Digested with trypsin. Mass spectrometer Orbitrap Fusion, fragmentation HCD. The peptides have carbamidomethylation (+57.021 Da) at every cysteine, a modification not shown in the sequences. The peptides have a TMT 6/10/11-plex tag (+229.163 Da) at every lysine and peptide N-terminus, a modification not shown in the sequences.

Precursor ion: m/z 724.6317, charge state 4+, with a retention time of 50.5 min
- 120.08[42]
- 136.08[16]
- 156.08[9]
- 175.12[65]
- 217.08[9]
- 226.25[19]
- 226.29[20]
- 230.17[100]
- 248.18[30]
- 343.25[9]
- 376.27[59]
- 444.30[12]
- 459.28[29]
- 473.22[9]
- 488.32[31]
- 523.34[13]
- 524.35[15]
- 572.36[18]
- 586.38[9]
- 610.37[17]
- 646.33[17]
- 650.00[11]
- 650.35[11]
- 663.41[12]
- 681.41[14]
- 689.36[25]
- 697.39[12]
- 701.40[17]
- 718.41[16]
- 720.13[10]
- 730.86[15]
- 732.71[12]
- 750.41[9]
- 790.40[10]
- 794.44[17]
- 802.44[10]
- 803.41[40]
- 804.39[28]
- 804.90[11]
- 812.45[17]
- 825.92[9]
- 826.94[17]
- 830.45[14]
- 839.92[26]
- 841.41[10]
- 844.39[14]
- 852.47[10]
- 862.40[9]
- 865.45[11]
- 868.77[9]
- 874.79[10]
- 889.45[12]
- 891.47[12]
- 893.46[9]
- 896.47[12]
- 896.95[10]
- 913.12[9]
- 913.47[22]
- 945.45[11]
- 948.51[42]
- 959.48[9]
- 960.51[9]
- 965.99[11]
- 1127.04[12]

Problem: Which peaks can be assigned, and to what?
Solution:
mz,ion
175.12,y1 +R
488.32,y4 +LTV
750.41,y6 +FD
948.51,y8 +PT
718.41,y12(2+)
689.36,y17(3+)
459.28,b3 +SAA
572.36,b4 +I
701.40,b5 +E
830.45,b6 +E
959.48,b7 +E
730.86,b11(2+)
804.39,b12(2+) +F
839.92,b13(2+) +A
650.00,b15(3+) +LR
803.41,b19(3+)
874.79,b21(3+) +LT
960.51,y16-17(2+)
812.45,b6-18
965.99,b15-17(2+)
720.13,prec-18(4+)
217.08,internal-ES
120.08,imm. F
230.17,intact tag

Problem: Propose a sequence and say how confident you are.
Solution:
#1 SAAIEEERESEFALRPTFDLTVR [very strong, 99%]

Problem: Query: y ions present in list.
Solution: y1, y4, y6, y8, y12 and y17.

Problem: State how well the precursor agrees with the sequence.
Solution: That is an error of 0.0 ppm, since the calculated m/z is 724.6317.

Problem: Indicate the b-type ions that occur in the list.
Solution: b3, b4, b5, b6, b7, b11, b12, b13, b15, b19 and b21.

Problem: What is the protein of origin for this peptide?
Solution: E3 ISG15--protein ligase HERC5 (HERC5, Q9UII4), residues 664 to 686.